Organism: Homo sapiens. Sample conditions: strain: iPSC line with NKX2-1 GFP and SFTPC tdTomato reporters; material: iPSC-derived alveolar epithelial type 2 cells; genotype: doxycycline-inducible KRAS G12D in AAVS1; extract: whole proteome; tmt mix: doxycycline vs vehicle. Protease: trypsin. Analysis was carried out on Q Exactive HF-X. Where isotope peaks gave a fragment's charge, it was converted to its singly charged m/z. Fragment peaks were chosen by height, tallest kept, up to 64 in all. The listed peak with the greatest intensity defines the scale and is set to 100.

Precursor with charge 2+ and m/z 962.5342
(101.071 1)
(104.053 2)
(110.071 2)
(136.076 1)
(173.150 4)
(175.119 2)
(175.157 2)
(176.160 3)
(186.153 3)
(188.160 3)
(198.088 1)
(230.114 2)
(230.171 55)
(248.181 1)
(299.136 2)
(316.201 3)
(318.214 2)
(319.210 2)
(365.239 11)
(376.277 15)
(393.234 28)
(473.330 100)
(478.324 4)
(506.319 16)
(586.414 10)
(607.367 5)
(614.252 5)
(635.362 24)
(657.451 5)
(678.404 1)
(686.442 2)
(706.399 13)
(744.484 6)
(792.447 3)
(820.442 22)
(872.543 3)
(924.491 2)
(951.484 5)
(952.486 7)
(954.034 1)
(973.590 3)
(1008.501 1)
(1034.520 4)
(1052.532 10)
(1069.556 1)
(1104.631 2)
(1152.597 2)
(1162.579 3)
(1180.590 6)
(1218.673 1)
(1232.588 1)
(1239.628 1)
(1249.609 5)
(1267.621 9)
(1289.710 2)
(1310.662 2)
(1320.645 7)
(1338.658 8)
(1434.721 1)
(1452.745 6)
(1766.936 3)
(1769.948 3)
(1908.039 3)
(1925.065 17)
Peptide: (tmt)-YLEANMTQSALPK(tmt)
P(correct): 0.99
Also possible: n/a
Modified residues: a TMT 6/10/11-plex tag on the N-terminus and a TMT 6/10/11-plex tag on K13
Formula: C80[13C]8H144N18[15N]2O25S
Bonds covered: 12 of 12
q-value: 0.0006
Protein match: Obg-like ATPase 1 (OLA1, Q9NTK5)
Protein's organism: Homo sapiens
Neutral mass: 1923.054 Da
Labelled peaks: 101.071 (imm(Q)), 104.053 (imm(M)), 136.076 (imm(Y)), 230.114 (int. TQ), 230.171 (tag ion), 365.239 (a1), 376.277 (y1), 393.234 (b1), 473.330 (y2), 478.324 (a2), 506.319 (b2), 586.414 (y3), 607.367 (a3), 635.362 (b3), 657.451 (y4), 678.404 (a4), 706.399 (b4), 744.484 (y5), 792.447 (a5), 820.442 (b5), 872.543 (y6), 951.484 (b6), 973.590 (y7), 1034.520 (b7-H2O), 1052.532 (b7), 1104.631 (y8), 1152.597 (a8), 1162.579 (b8-H2O), 1180.590 (b8), 1218.673 (y9), 1239.628 (a9), 1249.609 (b9-H2O), 1267.621 (b9), 1289.710 (y10), 1310.662 (a10), 1320.645 (b10-H2O), 1338.658 (b10), 1434.721 (b11-NH3)